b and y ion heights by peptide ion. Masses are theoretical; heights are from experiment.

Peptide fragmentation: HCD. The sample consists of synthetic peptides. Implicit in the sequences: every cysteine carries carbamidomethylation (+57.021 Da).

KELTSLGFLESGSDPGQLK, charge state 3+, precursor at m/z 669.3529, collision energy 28
147.113 ... 6 y1 / 258.145 ... 3 b2 / 260.197 ... 7 y2
271.668 ... 7 y5^2 / 365.211 ... 3 b7^2 / 371.229 ... 5 b3
401.209 ... 2 y8^2 / 438.745 ... 6 b8^2 / 444.725 ... 3 y9^2
445.277 ... 3 y4 / 472.277 ... 4 b4 / 495.287 ... 5 b9^2
542.330 ... 100 y5 / 559.309 ... 5 b5 / 559.808 ... 3 b10^2
565.788 ... 2 y11^2 / 603.324 ... 2 b11^2 / 657.357 ... 13 y6
672.393 ... 9 b6 / 675.351 ... 2 b13^2 / 729.414 ... 29 b7
732.864 ... 1 b14^2 / 744.389 ... 16 y7 / 781.391 ... 1 b15^2
801.410 ... 40 y8 / 876.483 ... 72 b8 / 888.442 ... 61 y9
989.567 ... 31 b9 / 1017.485 ... 31 y10 / 1118.609 ... 13 b10
1130.569 ... 3 y11 / 1464.722 ... 2 b14

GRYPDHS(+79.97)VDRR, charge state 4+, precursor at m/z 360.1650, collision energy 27
166.114 ... 52 y2^2 / 175.119 ... 20 y1 / 214.130 ... 45 b2
223.627 ... 14 y3^2 / 273.161 ... 19 y4^2 / 283.796 ... 36 y6^3
331.220 ... 11 y2 / 356.661 ... 5 y5^2 / 363.670 ... 11 b6^2
377.193 ... 100 b3 / 421.847 ... 5 b10^3 / 589.273 ... 55 b5

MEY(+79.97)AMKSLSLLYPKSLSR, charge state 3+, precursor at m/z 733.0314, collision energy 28
175.119 ... 3 y1 / 261.090 ... 9 b2 / 262.151 ... 2 y2
344.211 ... 42 y6^2 / 425.743 ... 19 y7^2 / 462.267 ... 11 y4
482.285 ... 8 y8^2 / 504.120 ... 13 b3 / 561.224 ... 2 b9^2
575.157 ... 14 b4 / 582.343 ... 3 y10^2 / 590.362 ... 6 y5
617.766 ... 13 b10^2 / 638.885 ... 3 y11^2 / 674.308 ... 8 b11^2
682.401 ... 14 y12^2 / 687.415 ... 100 y6 / 706.198 ... 8 b5
746.448 ... 13 y13^2 / 811.969 ... 8 y14^2 / 834.293 ... 3 b6
847.487 ... 7 y15^2 / 850.478 ... 35 y7 / 963.562 ... 15 y8
969.002 ... 18 y16^2 / 1033.523 ... 6 y17^2 / 1076.646 ... 2 y9
1163.678 ... 3 y10 / 1234.525 ... 6 b10 / 1347.609 ... 11 b11
1510.672 ... 4 b12

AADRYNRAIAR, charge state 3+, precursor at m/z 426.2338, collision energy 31
143.081 ... 34 b2 / 175.119 ... 100 y1 / 246.156 ... 28 y2
258.108 ... 2 b3 / 293.693 ... 13 y5^2 / 350.714 ... 11 y6^2
359.240 ... 38 y3 / 414.210 ... 9 b4 / 424.212 ... 43 b7^2
430.277 ... 64 y4 / 432.246 ... 60 y7^2 / 459.731 ... 13 b8^2
510.297 ... 6 y8^2 / 516.273 ... 30 b9^2 / 551.791 ... 40 b10^2
691.316 ... 9 b6

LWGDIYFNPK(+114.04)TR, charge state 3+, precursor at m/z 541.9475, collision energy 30
175.119 ... 5 y1 / 276.167 ... 11 y2 / 300.171 ... 17 b2
308.182 ... 41 y4^2 / 357.192 ... 3 b3 / 365.204 ... 4 y5^2
438.738 ... 1 y6^2 / 472.219 ... 12 b4 / 518.305 ... 8 y3
520.270 ... 4 y7^2 / 585.303 ... 9 b5 / 615.357 ... 100 y4
662.836 ... 2 y10^2 / 729.400 ... 39 y5 / 748.366 ... 12 b6
755.875 ... 3 y11^2 / 876.469 ... 32 y6 / 895.435 ... 2 b7
1039.532 ... 15 y7 / 1152.616 ... 1 y8

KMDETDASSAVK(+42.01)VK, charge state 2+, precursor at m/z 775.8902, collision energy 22
147.113 ... 20 y1 / 246.181 ... 21 y2 / 260.143 ... 17 b2
375.170 ... 22 b3 / 416.287 ... 55 y3 / 504.212 ... 21 b4
605.260 ... 17 b5 / 653.303 ... 64 b12^2 / 702.837 ... 22 b13^2
711.843 ... 53 y13^2 / 720.287 ... 91 b6 / 760.456 ... 20 y7
791.324 ... 22 b7 / 831.493 ... 88 y8 / 878.356 ... 20 b8
946.520 ... 46 y9 / 1047.568 ... 65 y10 / 1135.494 ... 54 b11
1176.611 ... 55 y11 / 1291.638 ... 100 y12 / 1305.599 ... 63 b12
1404.667 ... 52 b13 / 1422.678 ... 86 y13

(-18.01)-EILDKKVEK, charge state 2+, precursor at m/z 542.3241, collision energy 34
147.113 ... 100 y1 / 225.123 ... 12 b2 / 276.155 ... 59 y2
316.211 ... 34 y5^2 / 338.207 ... 29 b3 / 373.724 ... 37 y6^2
375.224 ... 52 y3 / 404.750 ... 6 b7^2 / 430.266 ... 99 y7^2
453.234 ... 13 b4 / 469.271 ... 18 b8^2 / 486.808 ... 6 y8^2
503.319 ... 72 y4 / 581.329 ... 6 b5 / 631.414 ... 89 y5
709.424 ... 43 b6 / 746.441 ... 92 y6 / 808.493 ... 57 b7
859.525 ... 33 y7 / 937.535 ... 69 b8

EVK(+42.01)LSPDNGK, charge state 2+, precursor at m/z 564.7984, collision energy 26
147.113 ... 2 y1 / 204.134 ... 3 y2 / 229.118 ... 5 b2
318.177 ... 8 y3 / 399.224 ... 17 b3 / 433.204 ... 5 y4
450.743 ... 36 y8^2 / 500.277 ... 4 y9^2 / 530.257 ... 55 y5
617.289 ... 100 y6 / 730.373 ... 65 y7 / 900.479 ... 24 y8

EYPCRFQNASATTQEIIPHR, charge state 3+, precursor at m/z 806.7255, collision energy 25
409.231 ... 100 y3 / 522.315 ... 24 y4 / 627.272 ... 12 b10^2
635.399 ... 24 y5 / 662.791 ... 12 b11^2 / 713.314 ... 12 b12^2
764.441 ... 24 y6 / 892.389 ... 18 b15^2 / 892.500 ... 24 y7
948.931 ... 12 b16^2 / 993.548 ... 12 y8 / 1005.473 ... 24 b17^2
1063.532 ... 53 y18^2 / 1094.595 ... 18 y9 / 1324.574 ... 12 b11
1425.622 ... 6 b12

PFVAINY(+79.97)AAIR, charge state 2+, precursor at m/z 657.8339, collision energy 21
175.119 ... 16 y1 / 245.128 ... 73 b2 / 288.203 ... 8 y2
344.197 ... 72 b3 / 359.240 ... 8 y3 / 415.234 ... 59 b4
430.277 ... 9 y4 / 450.721 ... 2 y7^2 / 528.318 ... 34 b5
535.773 ... 15 y9^2 / 609.308 ... 13 y10^2 / 642.361 ... 6 b6
673.307 ... 13 y5 / 787.350 ... 67 y6 / 900.434 ... 60 y7
956.428 ... 4 b8 / 971.471 ... 100 y8 / 1027.465 ... 8 b9
1070.539 ... 51 y9 / 1140.549 ... 11 b10 / 1217.608 ... 4 y10

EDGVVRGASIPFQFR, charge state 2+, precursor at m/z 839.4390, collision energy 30
175.119 ... 6 y1 / 302.098 ... 2 b3 / 322.187 ... 1 y2
401.167 ... 3 b4 / 541.285 ... 2 b11^2 / 589.825 ... 1 y10^2
656.336 ... 3 b6 / 694.367 ... 9 y5 / 717.404 ... 100 y13^2
774.918 ... 11 y14^2 / 807.451 ... 2 y6 / 894.483 ... 3 y7
965.520 ... 1 y8 / 984.511 ... 12 b10 / 1022.542 ... 8 y9
1228.632 ... 2 b12 / 1356.691 ... 2 b13 / 1503.759 ... 2 b14

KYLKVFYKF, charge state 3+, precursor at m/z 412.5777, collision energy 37
166.086 ... 47 y1 / 292.166 ... 79 b2 / 294.181 ... 100 y2
405.250 ... 32 b3 / 457.245 ... 37 y3 / 533.345 ... 11 b4
604.313 ... 21 y4 / 703.381 ... 5 y5 / 831.476 ... 11 y6

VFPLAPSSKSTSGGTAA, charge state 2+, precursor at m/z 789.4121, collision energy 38
161.092 ... 26 y2 / 247.144 ... 52 b2 / 262.140 ... 2 y3
319.161 ... 2 y4 / 344.197 ... 23 b3 / 457.281 ... 4 b4
463.215 ... 5 y6 / 525.757 ... 6 y12^2 / 528.318 ... 7 b5
564.262 ... 4 y7 / 651.294 ... 5 y8 / 666.344 ... 2 y15^2
779.389 ... 11 y9 / 866.421 ... 11 y10 / 953.453 ... 13 y11
1050.506 ... 100 y12 / 1121.543 ... 28 y13 / 1234.627 ... 3 y14
1331.680 ... 7 y15